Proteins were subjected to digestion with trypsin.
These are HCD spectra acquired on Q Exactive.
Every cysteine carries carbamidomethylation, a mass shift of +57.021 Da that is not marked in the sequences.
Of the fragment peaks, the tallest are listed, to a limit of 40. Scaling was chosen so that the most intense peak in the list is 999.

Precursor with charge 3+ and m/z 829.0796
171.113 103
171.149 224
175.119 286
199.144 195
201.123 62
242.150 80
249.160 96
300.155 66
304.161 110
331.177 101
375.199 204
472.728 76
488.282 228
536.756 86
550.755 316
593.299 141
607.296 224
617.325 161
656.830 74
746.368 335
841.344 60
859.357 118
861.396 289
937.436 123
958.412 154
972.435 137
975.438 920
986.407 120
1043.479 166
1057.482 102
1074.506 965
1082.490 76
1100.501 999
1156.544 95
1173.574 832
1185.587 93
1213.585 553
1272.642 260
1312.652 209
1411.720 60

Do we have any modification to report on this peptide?
Yes, the peptide is modified: deamidation on N6.

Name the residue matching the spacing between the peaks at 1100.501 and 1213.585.
The spacing of 113.084 matches leucine or isoleucine (L/I), whose residue mass is 113.084.

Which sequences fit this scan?
1) YLGGHN[Deamidated]DTLAGLVVVNDEELAER, probability 0.85

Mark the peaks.
y1 (175.119) | y2 (304.161) | y3 (375.199) | y4 (488.282) | y5 (617.325) | y6 (746.368) | y7 (861.396) | y8 (975.438) | y9 (1074.506) | y10 (1173.574) | y11 (1272.642) | b8 (859.357) | b9 (972.435) | b10 (1043.479) | b11 (1100.501) | b11²⁺ (550.755) | b12 (1213.585) | b12²⁺ (607.296) | b13 (1312.652) | b13²⁺ (656.830) | b14 (1411.720) | y8-NH3 (958.412) | y9-NH3 (1057.482) | y10-NH3 (1156.544) | b8-H2O (841.344) | b11-H2O (1082.490) | a2 (249.160) | a12 (1185.587) | int(LG) (171.113) | int(VV-CO) (171.149) | int(VV) (199.144) | int(LAG) (242.150)

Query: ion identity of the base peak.
You are looking at b11 at m/z 1100.501, which corresponds to the first 11 residues (YLGGHNDTLAG), charge 1+.

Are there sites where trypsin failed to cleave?
None.

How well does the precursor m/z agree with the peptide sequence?
We calculate m/z 829.0784, so the error is +1.5 ppm.

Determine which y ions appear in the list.
y1, y2, y3, y4, y5, y6, y7, y8, y9, y10 and y11.